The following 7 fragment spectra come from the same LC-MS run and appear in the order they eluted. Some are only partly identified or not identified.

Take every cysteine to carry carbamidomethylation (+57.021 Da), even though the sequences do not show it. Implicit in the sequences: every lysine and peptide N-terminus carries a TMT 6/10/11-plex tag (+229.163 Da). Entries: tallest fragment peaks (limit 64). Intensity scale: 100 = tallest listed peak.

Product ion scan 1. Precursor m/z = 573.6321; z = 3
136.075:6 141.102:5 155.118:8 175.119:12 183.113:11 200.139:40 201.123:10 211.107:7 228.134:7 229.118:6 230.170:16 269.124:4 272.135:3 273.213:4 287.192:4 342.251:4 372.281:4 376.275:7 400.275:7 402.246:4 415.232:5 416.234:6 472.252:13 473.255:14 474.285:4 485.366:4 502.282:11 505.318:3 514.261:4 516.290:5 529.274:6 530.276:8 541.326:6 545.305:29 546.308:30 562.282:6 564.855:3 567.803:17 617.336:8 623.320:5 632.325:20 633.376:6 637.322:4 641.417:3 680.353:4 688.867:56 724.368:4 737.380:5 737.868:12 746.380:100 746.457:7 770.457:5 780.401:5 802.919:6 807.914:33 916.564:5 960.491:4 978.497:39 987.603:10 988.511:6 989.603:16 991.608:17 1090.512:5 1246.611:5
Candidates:
1) EGGGEGRAGGGGGSQVR via the M+2 peak: more likely than not
Interpreted peaks:
175.119: y1
230.170: cleaved tag
402.246: y3
416.234: b2
473.255: b3
502.282: a4
530.276: b4

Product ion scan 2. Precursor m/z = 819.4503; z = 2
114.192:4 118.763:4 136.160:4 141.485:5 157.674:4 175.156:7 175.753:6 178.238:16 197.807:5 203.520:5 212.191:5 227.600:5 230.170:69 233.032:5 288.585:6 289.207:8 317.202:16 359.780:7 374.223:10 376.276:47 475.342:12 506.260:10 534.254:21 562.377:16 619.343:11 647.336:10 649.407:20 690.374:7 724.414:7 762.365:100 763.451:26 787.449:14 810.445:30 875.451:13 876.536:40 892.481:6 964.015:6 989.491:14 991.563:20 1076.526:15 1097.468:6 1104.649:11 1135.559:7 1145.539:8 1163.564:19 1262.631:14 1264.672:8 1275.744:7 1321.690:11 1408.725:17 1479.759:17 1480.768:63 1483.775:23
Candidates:
1) SGCLDINSSVK: almost certain
Mods: only the fixed ones
Elemental formula: C63[13C]8H122N16[15N]2O23S
Mass error: +0.0 ppm
Residues the ladder does not order: none
Interpreted peaks:
230.170: cleaved tag
289.207: a1
317.202: b1
374.223: b2
376.276: y1
475.342: y2
506.260: a3
534.254: b3
562.377: y3
619.343: a4
647.336: b4
649.407: y4
762.365: b5
763.451: y5
810.445: precursor-H2O(2+)
875.451: b6
876.536: y6
989.491: b7
991.563: y7
1076.526: b8
1104.649: y8
1135.559: a9
1145.539: b9-H2O
1163.564: b9
1262.631: b10
1264.672: y9
1321.690: y10

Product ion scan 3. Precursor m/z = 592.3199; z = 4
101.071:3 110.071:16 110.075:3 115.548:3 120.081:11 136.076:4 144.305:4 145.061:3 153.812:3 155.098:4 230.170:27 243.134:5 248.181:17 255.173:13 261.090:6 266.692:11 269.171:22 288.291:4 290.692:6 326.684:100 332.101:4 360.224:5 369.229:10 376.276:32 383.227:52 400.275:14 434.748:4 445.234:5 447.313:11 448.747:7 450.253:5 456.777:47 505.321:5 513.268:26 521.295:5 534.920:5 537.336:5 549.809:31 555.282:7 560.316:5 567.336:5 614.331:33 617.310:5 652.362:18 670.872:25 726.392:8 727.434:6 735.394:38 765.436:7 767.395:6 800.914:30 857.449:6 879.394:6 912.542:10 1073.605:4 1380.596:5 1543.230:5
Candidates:
1) VAHDLMEIEGEPAPDRK via the M+1 peak: almost certain
Mods: only the fixed ones
Elemental formula: C97[13C]8H171N25[15N]2O32S
Residues the ladder does not order: V1-A2, P12-D15
Interpreted peaks:
110.071: imm(H)
230.170: cleaved tag
243.134: int(EI)
261.090: int(ME)
266.692: y2(2+)
269.171: b3(2+)
326.684: b4(2+)
376.276: y1
383.227: b5(2+)
400.275: b2
448.747: b6(2+)
456.777: y6(2+)
513.268: b7(2+)
521.295: y7(2+)
537.336: b3
549.809: y8(2+)
614.331: y9(2+)
652.362: b4
670.872: y10(2+)
726.392: y11-H2O(2+)
727.434: y4-NH3
735.394: y11(2+)
800.914: y12(2+)
857.449: y13(2+)
912.542: y6

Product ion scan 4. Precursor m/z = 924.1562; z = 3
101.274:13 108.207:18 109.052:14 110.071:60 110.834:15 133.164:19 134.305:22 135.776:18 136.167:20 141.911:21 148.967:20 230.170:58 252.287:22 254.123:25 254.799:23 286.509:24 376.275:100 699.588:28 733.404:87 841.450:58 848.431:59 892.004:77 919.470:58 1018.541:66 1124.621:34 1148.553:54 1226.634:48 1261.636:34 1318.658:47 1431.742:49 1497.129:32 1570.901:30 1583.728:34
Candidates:
1) QTIGNSCGTIGLIHAVAN[Deamidated]NQDK: almost certain
Mods: deamidation on N18
Elemental formula: C111[13C]8H198N32[15N]2O39S
Mass error: -0.6 ppm
Residues the ladder does not order: Q1-T9, N19-D21
Interpreted peaks:
110.071: imm(H)
230.170: cleaved tag
376.275: y1
733.404: y4
841.450: b14(2+)
848.431: y5
919.470: y6
1018.541: y7
1148.553: b9
1226.634: y9
1261.636: b10
1318.658: b11
1431.742: b12

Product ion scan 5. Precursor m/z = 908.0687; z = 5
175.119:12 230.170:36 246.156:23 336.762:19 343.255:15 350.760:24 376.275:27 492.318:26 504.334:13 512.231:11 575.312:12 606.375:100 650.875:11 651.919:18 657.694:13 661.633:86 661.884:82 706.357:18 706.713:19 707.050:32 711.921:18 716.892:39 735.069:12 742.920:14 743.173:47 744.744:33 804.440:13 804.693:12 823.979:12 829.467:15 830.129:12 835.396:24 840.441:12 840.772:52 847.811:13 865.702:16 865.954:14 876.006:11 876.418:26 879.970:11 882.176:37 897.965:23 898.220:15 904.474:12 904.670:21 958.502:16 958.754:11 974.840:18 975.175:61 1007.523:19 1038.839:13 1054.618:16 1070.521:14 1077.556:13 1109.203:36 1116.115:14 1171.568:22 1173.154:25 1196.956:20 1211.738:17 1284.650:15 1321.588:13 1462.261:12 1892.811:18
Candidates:
1) LKPGEIDPN[Deamidated]PETKPARPDPIDMDEDELEMLSEAR: less likely
2) LKPGEIDPNPETKPAR[Deamidated]PDPIDMDEDELEMLSEAR: less likely
Interpreted peaks for the first candidate:
175.119: y1
230.170: cleaved tag
246.156: y2
343.255: b1
350.760: b2(2+)
492.318: b5(2+)
575.312: y5
606.375: b7(2+)
706.357: y6
835.396: y7
882.176: b18(3+)
904.474: precursor-H2O(5+)
904.670: precursor-NH3(5+)
1054.618: b13(2+)
1109.203: y27(3+)
1196.956: b26(3+)
1211.738: b7
1321.588: y11
1892.811: y16

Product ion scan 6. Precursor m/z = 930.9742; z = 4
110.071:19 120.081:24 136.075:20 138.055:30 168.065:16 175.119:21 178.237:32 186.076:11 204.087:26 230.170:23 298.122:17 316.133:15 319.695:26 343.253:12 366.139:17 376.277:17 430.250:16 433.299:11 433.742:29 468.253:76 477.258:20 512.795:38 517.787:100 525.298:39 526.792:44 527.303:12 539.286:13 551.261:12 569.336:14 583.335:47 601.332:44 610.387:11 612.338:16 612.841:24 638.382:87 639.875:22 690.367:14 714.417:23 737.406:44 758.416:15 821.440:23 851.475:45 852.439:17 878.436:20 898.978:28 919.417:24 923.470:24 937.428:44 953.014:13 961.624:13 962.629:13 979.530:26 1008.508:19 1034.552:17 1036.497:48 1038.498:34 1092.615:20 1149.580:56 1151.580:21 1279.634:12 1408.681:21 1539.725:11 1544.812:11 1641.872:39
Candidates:
1) ASHLPMSVIIVGVGGADFEAMEQLDADGGPLHTR via the M+1 peak: highly likely
Mods: only the fixed ones
Elemental formula: C159[13C]4H260N43[15N]O51S2
Residues the ladder does not order: A1-H3, P5-M6, V11-A20, G28-T33
Interpreted peaks:
110.071: imm(H)
120.081: imm(F)
175.119: y1
230.170: cleaved tag
298.122: int(PMS-H2O)
316.133: int(PMS)
319.695: b4(2+)
433.742: b6(2+)
468.253: b7-H2O(2+)
477.258: b7(2+)
517.787: b8-H2O(2+)
525.298: b3
526.792: b8(2+)
583.335: b9(2+)
610.387: a4
638.382: b4
639.875: b10(2+)
737.406: y7
852.439: y8
923.470: y9
1038.498: y10
1151.580: y11
1279.634: y12
1408.681: y13
1539.725: y14

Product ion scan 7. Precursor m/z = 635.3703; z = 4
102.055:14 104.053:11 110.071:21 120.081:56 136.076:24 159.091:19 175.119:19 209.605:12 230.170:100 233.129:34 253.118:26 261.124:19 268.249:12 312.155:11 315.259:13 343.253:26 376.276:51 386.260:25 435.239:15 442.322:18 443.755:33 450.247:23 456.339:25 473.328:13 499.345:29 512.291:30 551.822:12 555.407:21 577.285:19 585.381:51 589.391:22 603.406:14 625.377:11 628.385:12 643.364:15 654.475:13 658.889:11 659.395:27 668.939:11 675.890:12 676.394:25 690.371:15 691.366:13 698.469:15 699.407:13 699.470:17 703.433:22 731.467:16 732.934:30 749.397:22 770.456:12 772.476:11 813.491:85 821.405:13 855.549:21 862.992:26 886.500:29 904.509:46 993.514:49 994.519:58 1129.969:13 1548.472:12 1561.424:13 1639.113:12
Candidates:
1) LLELDPYLKPFALDFQR via the M+2 peak: almost certain
Mods: only the fixed ones
Elemental formula: C116[13C]8H192N24[15N]2O30
Residues the ladder does not order: P6-L8, P10-F11, A12-D14, F15-Q16
Interpreted peaks:
102.055: imm(E)
120.081: imm(F)
136.076: imm(Y)
175.119: y1
230.170: cleaved tag
315.259: a1
343.253: b1
450.247: y3
456.339: b2
585.381: b3
675.890: y9(2+)
676.394: y9(2+) isotope
698.469: b4
699.470: b4 isotope
731.467: int(PYLK)
749.397: y6
772.476: b9(2+)
813.491: b5
993.514: y8
994.519: y8 isotope

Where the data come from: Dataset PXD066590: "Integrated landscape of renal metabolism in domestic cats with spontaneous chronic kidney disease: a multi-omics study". This one is from Felis catus. Conditions of this sample: material: kidney medulla. Protease: trypsin. The peptides were measured on Orbitrap Fusion Lumos.